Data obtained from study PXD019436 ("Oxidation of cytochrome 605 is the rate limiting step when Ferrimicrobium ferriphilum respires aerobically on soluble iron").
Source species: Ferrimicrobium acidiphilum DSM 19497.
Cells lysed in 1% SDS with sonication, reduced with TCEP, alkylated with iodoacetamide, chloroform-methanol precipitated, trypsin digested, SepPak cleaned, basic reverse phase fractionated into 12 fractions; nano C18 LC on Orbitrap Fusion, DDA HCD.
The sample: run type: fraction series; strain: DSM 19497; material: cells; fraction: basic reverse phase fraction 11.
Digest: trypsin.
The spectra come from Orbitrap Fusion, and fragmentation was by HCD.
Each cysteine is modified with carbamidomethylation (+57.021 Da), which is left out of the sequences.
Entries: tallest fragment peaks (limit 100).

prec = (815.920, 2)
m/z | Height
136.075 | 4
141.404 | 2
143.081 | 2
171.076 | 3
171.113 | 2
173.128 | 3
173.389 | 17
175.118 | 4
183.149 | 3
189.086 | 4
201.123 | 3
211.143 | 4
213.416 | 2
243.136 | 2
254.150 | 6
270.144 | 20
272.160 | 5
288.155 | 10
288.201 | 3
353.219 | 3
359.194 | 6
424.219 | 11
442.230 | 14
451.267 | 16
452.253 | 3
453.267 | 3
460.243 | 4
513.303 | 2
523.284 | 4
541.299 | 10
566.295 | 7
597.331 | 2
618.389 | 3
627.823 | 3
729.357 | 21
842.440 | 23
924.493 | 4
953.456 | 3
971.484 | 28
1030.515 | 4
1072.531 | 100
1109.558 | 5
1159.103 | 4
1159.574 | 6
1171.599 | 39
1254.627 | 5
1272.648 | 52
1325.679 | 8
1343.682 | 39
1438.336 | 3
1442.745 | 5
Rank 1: STVATVTEIYDYLR, 99%
Modified residues: none
Molecular formula: C73H115N17O25
Calculated monoisotopic mass: 1629.8250 Da
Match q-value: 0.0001
From protein: UvrABC system protein A (uvrA, A0A0D8FX64)
Taxon: Ferrimicrobium acidiphilum
Order not fixed by the main ion series: S1-T2
Annotation:
y8+: 1072.531
y10+: 1272.648
y11+: 1343.682
y9+: 1171.599
y7+: 971.484
y6+: 842.440
y5+: 729.357
b3-H2O+: 270.144
y3+: 451.267
b5-H2O+: 442.230
b3+: 288.155
b6-H2O+: 541.299
y11-H2O+: 1325.679
y4+: 566.295
b4+: 359.194
int(TVA-H2O): 254.150
y12+: 1442.745
y10-H2O+: 1254.627
int(TVA): 272.160
imm. Y: 136.075
b2+: 189.086
b5+: 460.243
y1+: 175.118
b2-H2O+: 171.076
y10-H2O++: 627.823
y2+: 288.201
int(TV): 201.123
int(TV-CO): 173.128
int(EI): 243.136
int(VA): 171.113